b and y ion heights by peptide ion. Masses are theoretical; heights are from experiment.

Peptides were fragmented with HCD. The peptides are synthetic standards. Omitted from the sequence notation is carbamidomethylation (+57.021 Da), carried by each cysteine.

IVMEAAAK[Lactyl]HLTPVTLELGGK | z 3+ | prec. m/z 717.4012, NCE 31
1677.953 = 1 y16
1334.714 = 6 b12
1264.726 = 15 y12
1237.661 = 7 b11
1136.613 = 11 b10
1127.667 = 19 y11
1023.529 = 3 b9
1019.056 = 11 y19^2+
1014.583 = 22 y10
1002.545 = 1 b19^2+
969.522 = 51 y18^2+
913.535 = 37 y9
904.002 = 8 y17^2+
886.470 = 1 b8
839.480 = 17 y16^2+
824.461 = 7 b15^2+
803.962 = 4 y15^2+
732.925 = 6 y13^2+
667.860 = 4 b12^2+
632.867 = 12 y12^2+
616.366 = 6 y6
615.317 = 10 b6
568.810 = 3 b10^2+
544.280 = 6 b5
507.795 = 1 y10^2+
503.282 = 17 y5
473.243 = 24 b4
457.271 = 31 y9^2+
374.240 = 26 y4
344.200 = 20 b3
261.156 = 41 y3
213.160 = 100 b2
204.134 = 15 y2
147.113 = 45 y1
131.081 = 3 y3^2+

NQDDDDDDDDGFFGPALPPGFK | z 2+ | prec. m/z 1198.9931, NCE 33
1349.689 = 1 y13
1234.662 = 3 y12
1177.641 = 1 y11
1030.572 = 4 y10
883.504 = 9 y9
826.482 = 5 y8
658.392 = 5 y6
545.308 = 100 y5
473.163 = 2 b4
448.255 = 20 y4
358.136 = 2 b3
351.203 = 5 y3
294.181 = 2 y2
243.109 = 6 b2
147.113 = 3 y1

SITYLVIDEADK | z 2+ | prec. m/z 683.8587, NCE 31
1065.546 = 25 y9
902.483 = 70 y8
789.399 = 50 y7
690.330 = 61 y6
583.801 = 5 y10^2+
578.318 = 14 b5
577.246 = 50 y5
533.277 = 4 y9^2+
462.219 = 57 y4
395.203 = 10 y7^2+
345.669 = 6 y6^2+
333.177 = 50 y3
302.171 = 4 b3
262.140 = 54 y2
201.123 = 48 b2
147.113 = 100 y1

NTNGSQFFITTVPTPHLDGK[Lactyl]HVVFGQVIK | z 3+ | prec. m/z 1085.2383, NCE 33
1944.070 = 31 y17
1745.970 = 24 y15
1511.858 = 20 y13
1398.774 = 16 y12
1326.731 = 9 y23^2+
1283.747 = 37 y11
1253.197 = 12 y22^2+
1179.663 = 18 y21^2+
1123.121 = 35 y20^2+
1026.609 = 19 y9
1022.073 = 12 y18^2+
1009.474 = 6 b9
972.539 = 88 y17^2+
924.012 = 12 y16^2+
889.551 = 17 y8
873.489 = 100 y15^2+
824.962 = 12 y14^2+
790.482 = 24 y7
691.414 = 39 y6
544.345 = 31 y5
487.324 = 10 y4
474.194 = 11 b5
387.162 = 26 b4
359.265 = 14 y3
260.197 = 17 y2
216.098 = 52 b2
147.113 = 19 y1

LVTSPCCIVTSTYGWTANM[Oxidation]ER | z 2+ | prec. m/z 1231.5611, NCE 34
1644.769 = 10 y14
1531.685 = 29 y13
1432.616 = 43 y12
1331.568 = 21 y11
1244.536 = 16 y10
1143.489 = 18 y9
980.425 = 24 y8
923.404 = 9 y7
737.325 = 18 y6
636.277 = 13 y5
565.240 = 10 y4
401.239 = 8 b4
314.207 = 8 b3
304.162 = 66 y2
213.160 = 32 b2
175.119 = 100 y1

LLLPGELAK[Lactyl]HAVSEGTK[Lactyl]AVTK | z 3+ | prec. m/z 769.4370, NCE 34
1570.844 = 3 y14
1499.806 = 5 y13
1299.690 = 19 y12
1162.631 = 19 y11
1097.110 = 2 y20^2+
1091.594 = 16 y10
1040.568 = 13 y19^2+
992.526 = 33 y9
984.026 = 80 y18^2+
935.499 = 18 y17^2+
906.989 = 3 y16^2+
905.494 = 7 y8
842.467 = 5 y15^2+
785.925 = 4 y14^2+
776.451 = 12 y7
750.407 = 5 y13^2+
719.430 = 3 y6
650.349 = 9 y12^2+
618.382 = 3 y5
496.767 = 1 y9^2+
418.266 = 8 y4
347.229 = 8 y3
340.259 = 8 b3
248.160 = 16 y2
227.175 = 100 b2
147.113 = 11 y1

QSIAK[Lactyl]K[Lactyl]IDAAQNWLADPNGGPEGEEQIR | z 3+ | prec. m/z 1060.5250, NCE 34
1468.666 = 24 y14
1397.629 = 28 y13
1282.602 = 100 y12
1071.506 = 46 y10
1014.485 = 16 y9
957.464 = 32 y8
731.368 = 27 y6
545.304 = 12 y4
400.219 = 15 b4
329.182 = 61 b3
288.203 = 12 y2
216.098 = 15 b2
175.119 = 53 y1

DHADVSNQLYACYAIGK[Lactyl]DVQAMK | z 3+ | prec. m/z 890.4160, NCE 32
1295.666 = 1 y11
1214.544 = 4 b11
1209.077 = 1 y21^2+
1143.506 = 2 b10
1132.603 = 4 y10
1061.566 = 7 y9
980.443 = 7 b9
965.974 = 2 y16^2+
948.482 = 21 y8
891.460 = 100 y7
867.359 = 9 b8
739.301 = 3 b7
691.344 = 5 y6
625.258 = 3 b6
607.775 = 3 b11^2+
572.257 = 2 b10^2+
538.226 = 3 b5
531.287 = 1 y9^2+
490.725 = 4 b9^2+
477.249 = 2 y4
439.157 = 2 b4
434.183 = 3 b8^2+
349.190 = 1 y3
346.176 = 1 y6^2+
324.130 = 1 b3
278.153 = 3 y2
253.093 = 1 b2
147.113 = 7 y1

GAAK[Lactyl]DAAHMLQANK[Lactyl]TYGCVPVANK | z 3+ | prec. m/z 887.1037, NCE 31
1652.806 = 1 b15
1551.758 = 6 b14
1422.705 = 3 y12
1351.642 = 13 b13
1308.662 = 2 y11
1266.123 = 15 y22^2+
1237.599 = 15 b12
1166.562 = 12 b11
1073.033 = 2 y19^2+
1066.499 = 5 b19^2+
1038.504 = 28 b10
1016.964 = 3 b18^2+
936.949 = 2 b17^2+
925.420 = 19 b9
844.435 = 15 y8
826.907 = 7 b15^2+
794.379 = 15 b8
776.383 = 18 b14^2+
747.375 = 6 y13^2+
711.856 = 33 y12^2+
657.320 = 6 b7
654.834 = 8 y11^2+
627.382 = 10 y6
586.283 = 1 b6
554.776 = 5 y10^2+
528.314 = 100 y5
519.755 = 8 b10^2+
515.246 = 8 b5
431.261 = 1 y4
400.219 = 18 b4
397.693 = 4 b8^2+
332.193 = 15 y3
261.156 = 35 y2
200.103 = 2 b3
147.113 = 23 y1
129.066 = 9 b2

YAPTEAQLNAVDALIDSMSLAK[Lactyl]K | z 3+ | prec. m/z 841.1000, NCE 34
1457.727 = 4 b14
1363.714 = 17 y12
1344.643 = 19 b13
1273.606 = 14 b12
1248.687 = 5 y11
1177.650 = 16 y10
1158.579 = 4 b11
1064.566 = 72 y9
1059.510 = 25 b10
988.473 = 13 b9
951.482 = 100 y8
874.430 = 15 b8
836.455 = 44 y7
761.346 = 19 b7
749.423 = 17 y6
633.288 = 14 b6
618.382 = 42 y5
562.251 = 9 b5
532.786 = 2 y9^2+
531.350 = 21 y4
433.208 = 6 b4
418.266 = 46 y3
347.229 = 54 y2
332.160 = 4 b3
235.108 = 16 b2
147.113 = 21 y1

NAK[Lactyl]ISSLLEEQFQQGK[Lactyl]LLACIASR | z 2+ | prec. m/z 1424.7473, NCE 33
1160.646 = 7 y10
1157.605 = 2 b10
1028.562 = 2 b9
899.520 = 4 b8
790.424 = 2 y7
786.436 = 6 b7
673.352 = 4 b6
586.320 = 6 b5
499.287 = 19 b4
446.272 = 12 y4
386.203 = 100 b3
333.188 = 20 y3
262.151 = 14 y2
186.087 = 3 b2
175.119 = 13 y1

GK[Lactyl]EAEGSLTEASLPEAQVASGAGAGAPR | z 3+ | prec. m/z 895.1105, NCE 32
1609.829 = 3 y18
1451.760 = 2 y16
1345.648 = 6 b13
1338.676 = 44 y15
1313.651 = 1 y27^2+
1232.564 = 15 b12
1145.532 = 3 b11
1112.581 = 10 y13
1074.495 = 4 b10
1041.544 = 20 y12
945.452 = 2 b9
913.485 = 30 y11
844.405 = 13 b8
814.417 = 100 y10
786.375 = 3 b15^2+
743.379 = 79 y9
731.321 = 2 b7
726.384 = 9 y16^2+
669.842 = 22 y15^2+
656.347 = 59 y8
644.289 = 10 b6
599.326 = 12 y7
587.267 = 13 b5
556.794 = 6 y13^2+
528.289 = 42 y6
473.230 = 44 b9^2+
471.267 = 14 y5
458.225 = 11 b4
400.230 = 30 y4
387.187 = 63 b3
343.209 = 14 y3
272.172 = 32 y2
258.145 = 53 b2
236.137 = 5 y5^2+
175.119 = 34 y1
172.108 = 3 y3^2+

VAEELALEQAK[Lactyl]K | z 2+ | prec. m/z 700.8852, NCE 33
1301.695 = 11 y11
1230.658 = 20 y10
1101.615 = 28 y9
1054.542 = 2 b10
972.572 = 45 y8
859.488 = 100 y7
788.451 = 62 y6
726.403 = 2 b7
675.367 = 49 y5
613.319 = 8 b6
551.311 = 2 y9^2+
546.325 = 24 y4
542.282 = 6 b5
486.790 = 2 y8^2+
429.198 = 16 b4
418.266 = 25 y3
347.229 = 30 y2
300.155 = 31 b3
171.113 = 48 b2
147.113 = 29 y1